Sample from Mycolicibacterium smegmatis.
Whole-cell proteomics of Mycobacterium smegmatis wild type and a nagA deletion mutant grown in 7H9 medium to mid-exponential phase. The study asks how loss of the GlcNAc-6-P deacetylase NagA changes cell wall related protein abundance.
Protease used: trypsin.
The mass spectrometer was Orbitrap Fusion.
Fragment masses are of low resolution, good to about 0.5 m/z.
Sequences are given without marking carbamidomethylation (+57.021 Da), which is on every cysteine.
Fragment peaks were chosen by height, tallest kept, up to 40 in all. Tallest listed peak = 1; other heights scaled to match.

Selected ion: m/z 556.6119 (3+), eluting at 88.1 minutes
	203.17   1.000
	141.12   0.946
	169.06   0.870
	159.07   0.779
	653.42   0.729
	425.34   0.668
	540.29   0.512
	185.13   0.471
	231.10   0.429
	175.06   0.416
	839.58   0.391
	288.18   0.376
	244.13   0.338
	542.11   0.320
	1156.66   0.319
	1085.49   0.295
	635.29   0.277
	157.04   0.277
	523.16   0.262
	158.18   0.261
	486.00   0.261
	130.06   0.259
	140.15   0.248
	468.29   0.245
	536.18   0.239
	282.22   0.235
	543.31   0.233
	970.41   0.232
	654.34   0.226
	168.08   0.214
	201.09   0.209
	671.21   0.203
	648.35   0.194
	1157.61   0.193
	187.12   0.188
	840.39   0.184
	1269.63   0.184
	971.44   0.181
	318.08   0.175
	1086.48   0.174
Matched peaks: y1-H2O 157.04 | imm W 159.07 | y1 175.06 | a2 203.17 | b2 231.10 | y2 288.18 | y3 425.34 | y7^2 486.00 | y4 540.29 | y10^2 635.29 | y5 653.42 | y5+i 654.34 | y11^2 671.21 | y6 839.58 | y6+i 840.39 | y7 970.41 | y7+i 971.44 | y8 1085.49 | y8+i 1086.48 | y9 1156.66 | y9+i 1157.61 | y10 1269.63
Shortlist:
#1 TEPALADMWLDHLR, probability 0.99
PTMs: none
Formula: C74H114N20O22S
Monoisotopic mass: 1666.8137 Da
Mass error: +0.1 ppm
Backbone bonds with an ion: 12 of 13
Order not shown by the fragments: T1-E2